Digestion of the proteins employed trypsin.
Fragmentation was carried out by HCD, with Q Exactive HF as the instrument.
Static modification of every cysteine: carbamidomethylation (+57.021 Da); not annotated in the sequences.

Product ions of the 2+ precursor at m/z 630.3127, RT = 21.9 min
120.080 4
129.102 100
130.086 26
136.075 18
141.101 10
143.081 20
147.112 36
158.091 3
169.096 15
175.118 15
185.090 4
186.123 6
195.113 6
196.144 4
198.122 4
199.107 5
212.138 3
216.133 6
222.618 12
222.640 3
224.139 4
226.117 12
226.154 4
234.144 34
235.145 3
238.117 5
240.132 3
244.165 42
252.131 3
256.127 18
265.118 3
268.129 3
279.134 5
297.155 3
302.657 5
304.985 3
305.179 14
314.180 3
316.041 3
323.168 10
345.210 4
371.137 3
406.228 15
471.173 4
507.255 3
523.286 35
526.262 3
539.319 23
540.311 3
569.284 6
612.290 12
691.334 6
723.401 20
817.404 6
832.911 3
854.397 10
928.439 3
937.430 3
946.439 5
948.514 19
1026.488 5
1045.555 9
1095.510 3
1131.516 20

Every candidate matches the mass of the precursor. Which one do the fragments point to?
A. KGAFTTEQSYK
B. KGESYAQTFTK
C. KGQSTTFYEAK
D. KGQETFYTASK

D, KGQETFYTASK.

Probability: 99%
What each peak is:
ion	m/z
imm(F)	120.08
y1-H2O	129.10
y1-NH3	130.09
imm(Y)	136.08
y1	147.11
b2-NH3	169.10
b2	186.12
y2-H2O	216.13
y2	234.14
b3-NH3	297.16
y3	305.18
b3	314.18
y4	406.23
b5-H2O	526.26
y5	569.28
b6	691.33
y7	817.40
b7	854.40
y8-H2O	928.44
b8-H2O	937.43
y8	946.44
b9	1026.49
b10-H2O	1095.51
y10	1131.52
Probable second peptide in the scan: AAAPPQPSPPPTK, 2+, precursor 629.84. Ions: b2 143.08, y3 345.21, y7 723.40, y9 948.51, y10 1045.56